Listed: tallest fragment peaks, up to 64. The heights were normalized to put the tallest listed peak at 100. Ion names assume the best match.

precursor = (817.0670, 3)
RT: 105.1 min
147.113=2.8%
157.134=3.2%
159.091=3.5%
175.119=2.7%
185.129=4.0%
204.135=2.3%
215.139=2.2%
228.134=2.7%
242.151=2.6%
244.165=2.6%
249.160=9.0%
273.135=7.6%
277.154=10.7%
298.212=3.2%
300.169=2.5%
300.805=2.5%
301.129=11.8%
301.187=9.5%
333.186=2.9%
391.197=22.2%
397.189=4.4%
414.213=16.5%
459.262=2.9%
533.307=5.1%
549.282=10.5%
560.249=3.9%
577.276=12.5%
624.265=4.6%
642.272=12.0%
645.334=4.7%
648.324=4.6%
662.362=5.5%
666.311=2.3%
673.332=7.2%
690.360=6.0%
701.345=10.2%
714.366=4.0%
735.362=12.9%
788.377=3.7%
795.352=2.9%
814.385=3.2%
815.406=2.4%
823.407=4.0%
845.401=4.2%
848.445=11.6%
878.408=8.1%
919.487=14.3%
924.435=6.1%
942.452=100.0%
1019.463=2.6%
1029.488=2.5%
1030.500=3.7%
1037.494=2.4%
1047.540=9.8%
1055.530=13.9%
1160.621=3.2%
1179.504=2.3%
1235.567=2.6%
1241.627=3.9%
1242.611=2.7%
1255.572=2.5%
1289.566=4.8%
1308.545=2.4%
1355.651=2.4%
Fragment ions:
- 175.119: y1 +R
- 333.186: y3 +GT
- 533.307: y5 +SL
- 648.324: y6 +D
- 735.362: y7 +S
- 848.445: y8 +L
- 919.487: y9 +A
- 1047.540: y10 +Q
- 1160.621: y11 +L
- 714.366: b6
- 1289.566: b11
- 1030.500: y10-NH3
Likeliest peptide: KVEEEVM[Oxidation]NDQALQALSDSLGTR, 0.90
Mods: oxidation on M7 | Monoisotopic mass: 2448.1802 Da | Cleavages seen: 10 of 21 | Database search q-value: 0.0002 | Observed mass: 2448.179 Da | Order not shown by the fragments: K1-V6, M7-A11, S18-L19, G20-T21

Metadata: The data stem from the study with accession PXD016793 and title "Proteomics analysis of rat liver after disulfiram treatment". Taxonomy: Rattus norvegicus. Conditions of this sample: strain: Sprague-Dawley; material: liver; treatment: none (standard diet alone); dose: 0 mg/kg body weight; medium: standard diet; time: 12 weeks. The protease here was trypsin. The spectra come from Q Exactive, and fragmentation was by HCD.